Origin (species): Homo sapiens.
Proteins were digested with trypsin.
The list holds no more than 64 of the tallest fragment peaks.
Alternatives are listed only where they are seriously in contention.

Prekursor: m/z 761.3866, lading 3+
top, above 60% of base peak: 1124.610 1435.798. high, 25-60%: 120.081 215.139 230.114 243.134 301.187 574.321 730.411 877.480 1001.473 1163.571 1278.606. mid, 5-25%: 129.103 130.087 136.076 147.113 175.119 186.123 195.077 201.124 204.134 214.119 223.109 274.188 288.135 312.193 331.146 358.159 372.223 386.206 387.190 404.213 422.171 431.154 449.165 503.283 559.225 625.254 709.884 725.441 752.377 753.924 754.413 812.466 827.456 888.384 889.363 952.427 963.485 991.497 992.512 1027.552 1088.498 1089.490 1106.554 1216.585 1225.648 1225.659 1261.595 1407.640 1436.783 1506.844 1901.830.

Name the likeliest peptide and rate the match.
TQESC(cam)GIAPLTPSQSPKPEVR, high, 99%

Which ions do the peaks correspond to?
175.119: y1+
230.114: b2+
274.188: y2+
312.193: internal-PLT
331.146: internal-C(cam)GI
386.206: y3-NH3+
709.884: y13-NH3++
725.441: y6+
753.924: y14++
812.466: y7+
1027.552: y9+
1124.610: y10+
1225.659: y11+
1435.798: y13+
1506.844: y14+

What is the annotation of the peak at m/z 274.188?
m/z 274.188 represents y2+, namely the last 2 residues (VR), charge 1+.

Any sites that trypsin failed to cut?
Missed cleavages: none.

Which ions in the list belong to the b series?
b2.